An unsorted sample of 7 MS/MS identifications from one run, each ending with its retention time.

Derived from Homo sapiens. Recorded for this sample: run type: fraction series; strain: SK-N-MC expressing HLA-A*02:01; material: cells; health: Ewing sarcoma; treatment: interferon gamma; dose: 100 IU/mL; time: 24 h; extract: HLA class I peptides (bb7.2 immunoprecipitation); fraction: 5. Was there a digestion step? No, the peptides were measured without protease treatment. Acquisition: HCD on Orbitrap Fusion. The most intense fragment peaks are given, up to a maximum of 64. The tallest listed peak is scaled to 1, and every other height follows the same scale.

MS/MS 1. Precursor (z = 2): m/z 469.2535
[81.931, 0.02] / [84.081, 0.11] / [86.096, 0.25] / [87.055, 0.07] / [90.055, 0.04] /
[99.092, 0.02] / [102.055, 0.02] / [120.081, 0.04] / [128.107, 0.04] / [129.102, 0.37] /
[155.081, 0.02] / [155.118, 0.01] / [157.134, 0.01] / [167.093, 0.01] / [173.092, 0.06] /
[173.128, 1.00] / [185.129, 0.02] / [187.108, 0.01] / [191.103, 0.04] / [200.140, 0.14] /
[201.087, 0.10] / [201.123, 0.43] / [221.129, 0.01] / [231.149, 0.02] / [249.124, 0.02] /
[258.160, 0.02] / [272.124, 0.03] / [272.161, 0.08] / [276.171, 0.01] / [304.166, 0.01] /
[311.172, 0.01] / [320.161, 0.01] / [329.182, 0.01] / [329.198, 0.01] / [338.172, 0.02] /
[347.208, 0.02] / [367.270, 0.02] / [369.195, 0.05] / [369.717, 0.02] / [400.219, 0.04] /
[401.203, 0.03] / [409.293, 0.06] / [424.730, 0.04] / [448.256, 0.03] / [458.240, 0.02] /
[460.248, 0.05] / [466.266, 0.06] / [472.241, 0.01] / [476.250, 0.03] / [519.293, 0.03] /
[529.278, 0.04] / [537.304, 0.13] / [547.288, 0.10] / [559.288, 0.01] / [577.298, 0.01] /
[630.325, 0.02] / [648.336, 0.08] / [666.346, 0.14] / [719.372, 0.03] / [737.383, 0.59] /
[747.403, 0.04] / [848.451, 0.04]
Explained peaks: y1+ +A = 90.055 | y2+ +T = 191.103 | y3+ +F = 338.172 | y4+ +K = 466.266 | y5+ +A = 537.304 | y6+ +E = 666.346 | y7+ +A = 737.383 | y7++ = 369.195 | b2+ +SL = 201.123 | b3+ +A = 272.161 | b4+ +E = 401.203 | b5+ +A = 472.241 | b7+ +KF = 747.403 | b8+ +T = 848.451 | b8++ = 424.730 | y2-H2O+ = 173.092 | y3-H2O+ = 320.161 | y4-H2O+ = 448.256 | y5-H2O+ = 519.293 | y6-H2O+ = 648.336 | y7-H2O+ = 719.372 | a2+ = 173.128 | precursor-H2O++ = 460.248 | internal LA-CO = 157.134 | internal LA = 185.129 | internal AK = 200.140 | internal AE = 201.087 | internal FT-CO = 221.129 | internal FT = 249.124 | internal AEA = 272.124 | internal KF = 276.171 | internal EAK-H2O = 311.172 | internal EAK = 329.182 | internal AKF = 347.208 | internal AEAK = 400.219 | internal EAKF = 476.250 | Imm-K-NH3 = 84.081 | Imm-L/I = 86.096 | Imm-E = 102.055 | Imm-F = 120.081
Potential peptides:
- SLAEAKFTA [0.99]
Recorded at 44.2 min

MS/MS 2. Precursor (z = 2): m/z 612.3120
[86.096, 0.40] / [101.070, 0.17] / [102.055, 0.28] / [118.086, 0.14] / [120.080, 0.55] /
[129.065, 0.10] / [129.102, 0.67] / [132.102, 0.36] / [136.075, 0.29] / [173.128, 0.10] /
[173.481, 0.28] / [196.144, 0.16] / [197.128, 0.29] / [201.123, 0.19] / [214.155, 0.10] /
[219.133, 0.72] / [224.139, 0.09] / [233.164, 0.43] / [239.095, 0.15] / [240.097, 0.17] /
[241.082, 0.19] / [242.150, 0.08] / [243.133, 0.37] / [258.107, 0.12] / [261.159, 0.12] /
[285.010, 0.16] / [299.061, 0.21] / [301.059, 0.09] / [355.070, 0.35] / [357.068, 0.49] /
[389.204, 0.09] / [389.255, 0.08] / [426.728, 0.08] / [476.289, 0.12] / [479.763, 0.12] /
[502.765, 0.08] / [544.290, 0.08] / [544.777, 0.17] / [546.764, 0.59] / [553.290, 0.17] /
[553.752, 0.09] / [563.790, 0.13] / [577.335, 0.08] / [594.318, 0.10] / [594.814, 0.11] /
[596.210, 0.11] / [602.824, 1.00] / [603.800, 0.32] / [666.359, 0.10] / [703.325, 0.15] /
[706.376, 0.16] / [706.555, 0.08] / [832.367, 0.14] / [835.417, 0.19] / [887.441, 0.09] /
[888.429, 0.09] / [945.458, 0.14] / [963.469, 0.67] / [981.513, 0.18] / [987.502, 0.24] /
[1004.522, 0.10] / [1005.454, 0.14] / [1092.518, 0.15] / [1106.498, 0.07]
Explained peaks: y1+ +L = 132.102 | y3+ +QE = 389.204 | b2+ +FL = 261.159 | b3+ +K = 389.255 | b4+ +S = 476.289 | b5+ +T = 577.335 | b6+ +E = 706.376 | b7+ +E = 835.417 | b8+ +Q = 963.469 | b9+ +E = 1092.518 | b9++ = 546.764 | y2-H2O+ = 243.133 | b8-H2O+ = 945.458 | a2+ = 233.164 | precursor-NH3++ = 603.800 | Imm-L/I = 86.096 | Imm-Q = 101.070 | Imm-E = 102.055 | Imm-F = 120.080
Potential peptides:
- FLKSTEEQEL [0.99]
Recorded at 46.3 min

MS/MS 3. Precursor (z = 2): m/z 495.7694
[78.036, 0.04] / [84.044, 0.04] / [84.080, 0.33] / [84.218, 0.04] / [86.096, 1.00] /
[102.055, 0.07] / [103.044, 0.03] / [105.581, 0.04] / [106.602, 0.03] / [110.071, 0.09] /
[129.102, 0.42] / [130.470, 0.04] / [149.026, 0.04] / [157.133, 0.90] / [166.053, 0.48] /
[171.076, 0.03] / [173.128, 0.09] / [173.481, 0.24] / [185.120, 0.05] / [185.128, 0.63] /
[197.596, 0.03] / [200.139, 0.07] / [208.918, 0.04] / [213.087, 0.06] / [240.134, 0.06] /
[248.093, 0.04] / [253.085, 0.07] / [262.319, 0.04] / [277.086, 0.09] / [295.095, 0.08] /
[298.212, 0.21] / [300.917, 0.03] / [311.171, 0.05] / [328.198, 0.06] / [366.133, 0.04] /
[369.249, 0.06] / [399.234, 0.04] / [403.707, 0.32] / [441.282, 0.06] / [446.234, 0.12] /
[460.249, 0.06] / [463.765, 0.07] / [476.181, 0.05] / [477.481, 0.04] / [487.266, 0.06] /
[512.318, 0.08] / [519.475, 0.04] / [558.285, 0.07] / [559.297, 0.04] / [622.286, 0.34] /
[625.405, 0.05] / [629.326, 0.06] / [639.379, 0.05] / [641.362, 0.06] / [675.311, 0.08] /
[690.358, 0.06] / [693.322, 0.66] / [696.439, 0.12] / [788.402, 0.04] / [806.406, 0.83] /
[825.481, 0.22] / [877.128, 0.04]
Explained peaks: y1+ +M[Oxidation] = 166.053 | y2+ +E = 295.095 | y3+ +A = 366.133 | y5+ +KQ = 622.286 | y6+ +A = 693.322 | y7+ +L = 806.406 | y7++ = 403.707 | y8++ +L = 460.249 | b2+ +AL = 185.128 | b3+ +L = 298.212 | b4+ +A = 369.249 | b6+ +KQ = 625.405 | b7+ +A = 696.439 | b8+ +E = 825.481 | y2-H2O+ = 277.086 | y4-H2O+ = 476.181 | y5-CH4SO+ = 558.285 | y6-CH4SO+ = 629.326 | y6-H2O+ = 675.311 | y7-H2O+ = 788.402 | a2+ = 157.133 | precursor-CH4SO++ = 463.765 | internal AK = 200.139 | internal AKQ = 328.198 | internal AKQA = 399.234 | internal LAKQ = 441.282 | Imm-E-H2O = 84.044 | Imm-K-NH3 = 84.080 | Imm-L/I = 86.096 | Imm-E = 102.055
Potential peptides:
- ALLAKQAEM[Oxidation] [0.99]
Recorded at 29.4 min

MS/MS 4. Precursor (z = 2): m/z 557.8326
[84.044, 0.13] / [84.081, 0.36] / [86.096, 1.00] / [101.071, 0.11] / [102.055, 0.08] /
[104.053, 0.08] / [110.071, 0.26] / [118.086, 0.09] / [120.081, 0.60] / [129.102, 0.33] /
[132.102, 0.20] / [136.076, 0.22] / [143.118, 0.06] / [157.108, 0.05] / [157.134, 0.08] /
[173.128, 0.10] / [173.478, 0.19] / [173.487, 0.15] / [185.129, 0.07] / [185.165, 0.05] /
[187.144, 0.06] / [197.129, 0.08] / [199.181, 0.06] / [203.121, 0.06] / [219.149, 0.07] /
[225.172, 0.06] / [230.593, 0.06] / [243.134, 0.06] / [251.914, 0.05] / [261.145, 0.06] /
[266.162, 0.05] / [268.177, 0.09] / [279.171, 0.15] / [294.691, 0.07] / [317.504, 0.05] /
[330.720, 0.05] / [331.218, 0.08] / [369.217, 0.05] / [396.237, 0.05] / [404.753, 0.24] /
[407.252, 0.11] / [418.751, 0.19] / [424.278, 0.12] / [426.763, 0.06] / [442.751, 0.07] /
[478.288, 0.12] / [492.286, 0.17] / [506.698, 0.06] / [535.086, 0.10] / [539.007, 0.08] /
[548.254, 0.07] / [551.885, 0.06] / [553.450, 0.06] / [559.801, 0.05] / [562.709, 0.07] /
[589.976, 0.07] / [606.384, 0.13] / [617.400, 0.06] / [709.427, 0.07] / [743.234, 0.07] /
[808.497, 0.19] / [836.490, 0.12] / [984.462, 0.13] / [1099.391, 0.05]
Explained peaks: y1+ +L = 132.102 | y2+ +F = 279.171 | b3+ +RLH = 407.252 | b4++ +K = 268.177 | b5+ +A = 606.384 | b6++ +M = 369.217 | b7+ +V = 836.490 | b7++ = 418.751 | b8++ +F = 492.286 | b5-H2O++ = 294.691 | a7+ = 808.497 | internal HK = 266.162 | Imm-K-NH3 = 84.081 | Imm-L/I = 86.096 | Imm-M = 104.053 | Imm-H = 110.071 | Imm-F = 120.081
Potential peptides:
- RLHKAMVFL [0.99]
Recorded at 57.4 min

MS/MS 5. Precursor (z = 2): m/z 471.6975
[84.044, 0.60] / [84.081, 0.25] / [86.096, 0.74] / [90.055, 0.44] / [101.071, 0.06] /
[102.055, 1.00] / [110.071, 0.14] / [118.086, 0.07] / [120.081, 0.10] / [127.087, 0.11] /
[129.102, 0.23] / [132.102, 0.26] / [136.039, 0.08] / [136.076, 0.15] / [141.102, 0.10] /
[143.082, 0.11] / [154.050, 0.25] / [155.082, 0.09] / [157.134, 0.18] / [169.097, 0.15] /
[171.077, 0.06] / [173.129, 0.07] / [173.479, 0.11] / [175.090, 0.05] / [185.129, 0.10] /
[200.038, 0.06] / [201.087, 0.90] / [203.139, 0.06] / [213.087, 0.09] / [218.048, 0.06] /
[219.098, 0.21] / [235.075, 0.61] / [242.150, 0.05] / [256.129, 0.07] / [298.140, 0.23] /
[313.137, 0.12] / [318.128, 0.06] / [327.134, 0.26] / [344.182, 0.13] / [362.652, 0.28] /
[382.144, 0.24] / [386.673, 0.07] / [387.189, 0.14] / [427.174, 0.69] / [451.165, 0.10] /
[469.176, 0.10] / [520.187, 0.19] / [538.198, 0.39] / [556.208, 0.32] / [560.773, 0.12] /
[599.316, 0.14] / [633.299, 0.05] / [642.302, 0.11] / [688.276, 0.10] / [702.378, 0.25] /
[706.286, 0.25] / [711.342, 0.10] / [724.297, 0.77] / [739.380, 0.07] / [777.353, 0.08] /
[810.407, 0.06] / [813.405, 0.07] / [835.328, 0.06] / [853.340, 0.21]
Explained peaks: y1+ +A = 90.055 | y2+ +E = 219.098 | y4+ +PA = 387.189 | b2+ +SM[Oxidation] = 235.075 | b3+ +F = 382.144 | b4+ +S = 469.176 | b5+ +S = 556.208 | b7+ +PA = 724.297 | b8+ +E = 853.340 | y2-H2O+ = 201.087 | b2-CH4SO+ = 171.077 | b4-H2O+ = 451.165 | b5-H2O+ = 538.198 | b7-H2O+ = 706.286 | b8-H2O+ = 835.328 | internal SPA = 256.129 | internal PAE = 298.140 | Imm-E-H2O = 84.044 | Imm-E = 102.055 | Imm-F = 120.081
Potential peptides:
- SM[Oxidation]FSSPAEA [0.99]
Recorded at 41.3 min

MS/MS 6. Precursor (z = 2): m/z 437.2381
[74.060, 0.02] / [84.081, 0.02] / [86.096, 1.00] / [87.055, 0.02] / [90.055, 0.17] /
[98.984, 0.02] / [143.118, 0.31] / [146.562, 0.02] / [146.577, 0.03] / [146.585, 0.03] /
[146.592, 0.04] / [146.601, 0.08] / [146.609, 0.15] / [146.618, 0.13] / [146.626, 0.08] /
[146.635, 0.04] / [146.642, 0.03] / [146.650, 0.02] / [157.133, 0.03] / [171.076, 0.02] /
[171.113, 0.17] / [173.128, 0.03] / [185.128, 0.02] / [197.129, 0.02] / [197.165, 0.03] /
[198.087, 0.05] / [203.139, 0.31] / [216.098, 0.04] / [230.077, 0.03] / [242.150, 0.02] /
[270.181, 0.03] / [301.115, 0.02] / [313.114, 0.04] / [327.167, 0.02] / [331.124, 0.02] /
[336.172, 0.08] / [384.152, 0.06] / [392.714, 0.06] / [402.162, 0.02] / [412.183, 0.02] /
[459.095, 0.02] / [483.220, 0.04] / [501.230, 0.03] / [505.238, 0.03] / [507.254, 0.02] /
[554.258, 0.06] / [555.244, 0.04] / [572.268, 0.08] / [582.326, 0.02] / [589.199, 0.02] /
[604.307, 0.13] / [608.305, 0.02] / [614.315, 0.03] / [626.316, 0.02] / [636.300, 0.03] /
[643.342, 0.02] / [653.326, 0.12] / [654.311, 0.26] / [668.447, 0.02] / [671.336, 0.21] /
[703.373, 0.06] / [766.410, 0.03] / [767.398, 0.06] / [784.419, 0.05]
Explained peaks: y1+ +A = 90.055 | y2+ +I = 203.139 | b2+ +GL = 171.113 | b3+ +A = 242.150 | b6+ +DNT = 572.268 | b7+ +V = 671.336 | b8+ +I = 784.419 | y2-H2O+ = 185.128 | y6-H2O+ = 614.315 | b6-H2O+ = 554.258 | b6-NH3+ = 555.244 | b7-H2O+ = 653.326 | b7-NH3+ = 654.311 | b8-H2O+ = 766.410 | b8-NH3+ = 767.398 | a2+ = 143.118 | a7+ = 643.342 | internal NT-H2O = 198.087 | internal NT = 216.098 | internal DN = 230.077 | internal ADN = 301.115 | internal DNT-H2O = 313.114 | internal DNT = 331.124 | internal ADNT = 402.162 | Imm-T = 74.060 | Imm-L/I = 86.096 | Imm-N = 87.055
Potential peptides:
- GLADNTVIA [0.99]
Recorded at 60.5 min

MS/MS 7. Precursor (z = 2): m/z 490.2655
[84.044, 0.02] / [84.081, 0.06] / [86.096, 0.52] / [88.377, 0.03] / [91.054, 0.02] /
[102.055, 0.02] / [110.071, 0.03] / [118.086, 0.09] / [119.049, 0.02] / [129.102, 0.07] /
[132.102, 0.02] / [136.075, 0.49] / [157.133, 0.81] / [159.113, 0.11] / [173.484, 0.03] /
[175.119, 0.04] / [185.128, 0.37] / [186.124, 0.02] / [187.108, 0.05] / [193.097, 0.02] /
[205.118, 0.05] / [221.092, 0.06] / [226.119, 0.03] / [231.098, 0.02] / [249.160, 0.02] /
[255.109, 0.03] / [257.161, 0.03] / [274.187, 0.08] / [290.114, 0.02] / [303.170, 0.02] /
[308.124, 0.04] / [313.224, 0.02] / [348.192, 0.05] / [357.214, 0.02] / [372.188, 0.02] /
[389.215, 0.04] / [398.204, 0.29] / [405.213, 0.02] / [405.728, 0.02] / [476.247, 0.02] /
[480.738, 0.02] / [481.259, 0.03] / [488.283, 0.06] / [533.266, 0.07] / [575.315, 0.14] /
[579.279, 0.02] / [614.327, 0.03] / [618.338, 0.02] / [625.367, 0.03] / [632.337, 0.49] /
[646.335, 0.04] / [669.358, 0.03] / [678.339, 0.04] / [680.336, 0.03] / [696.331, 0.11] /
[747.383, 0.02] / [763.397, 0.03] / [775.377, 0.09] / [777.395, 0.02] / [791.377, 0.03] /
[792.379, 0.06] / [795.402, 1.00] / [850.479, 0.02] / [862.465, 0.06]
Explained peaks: y1+ +V = 118.086 | y2+ +R = 274.187 | y3+ +D = 389.215 | y4+ +V = 488.283 | y5+ +S = 575.315 | y6+ +G = 632.337 | y7+ +Y = 795.402 | y7++ = 398.204 | b2+ +AI = 185.128 | b3+ +Y = 348.192 | b4+ +G = 405.213 | y2-NH3+ = 257.161 | y3-NH3+ = 372.188 | y6-H2O+ = 614.327 | y7-H2O+ = 777.395 | a2+ = 157.133 | precursor-H2O++ = 481.259 | internal SV-CO = 159.113 | internal SV = 187.108 | internal YG-CO = 193.097 | internal YG = 221.092 | internal YGS-H2O = 290.114 | internal YGS = 308.124 | Imm-L/I = 86.096 | Imm-Y = 136.075
Potential peptides:
- AIYGSVDRV [0.99]
Recorded at 44.4 min